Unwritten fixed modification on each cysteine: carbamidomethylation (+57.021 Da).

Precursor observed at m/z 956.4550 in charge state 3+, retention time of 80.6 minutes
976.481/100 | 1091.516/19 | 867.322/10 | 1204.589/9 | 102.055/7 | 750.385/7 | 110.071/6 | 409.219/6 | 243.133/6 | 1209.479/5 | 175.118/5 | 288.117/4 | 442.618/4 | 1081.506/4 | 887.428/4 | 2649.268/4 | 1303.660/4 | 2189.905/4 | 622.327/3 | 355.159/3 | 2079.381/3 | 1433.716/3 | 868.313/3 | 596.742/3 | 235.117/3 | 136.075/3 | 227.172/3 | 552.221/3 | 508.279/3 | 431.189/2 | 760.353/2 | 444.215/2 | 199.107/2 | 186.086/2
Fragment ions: 175.118 = y1+ | 409.219 = y3+ | 622.327 = y5+ | 750.385 = y6+ | 976.481 = y8+ | 1091.516 = y9+ | 1204.589 = y10+ | 1303.660 = y11+ | 867.322 = b8+ | 1209.479 = b12+ | 186.086 = internal GQ | 243.133 = internal LE | 355.159 = internal PEQ | 102.055 = immonium E | 136.075 = immonium Y
Rank 1: MGQSYQGDPSSALLEVLDPEQNVSFR 90%
PTMs: none; Molecular formula: C123H191N33O44S; Mass error: -0.4 ppm; Explained intensity: 75%; Backbone bonds with an ion: 10 of 25; Protein match: Lon protease (lon, A0AA87NS96); Precursor neutral mass: 2866.343 Da

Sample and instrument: Sample conditions: material: cell pellet. Proteolytic enzyme: trypsin. Mass spectrometer used: Q Exactive.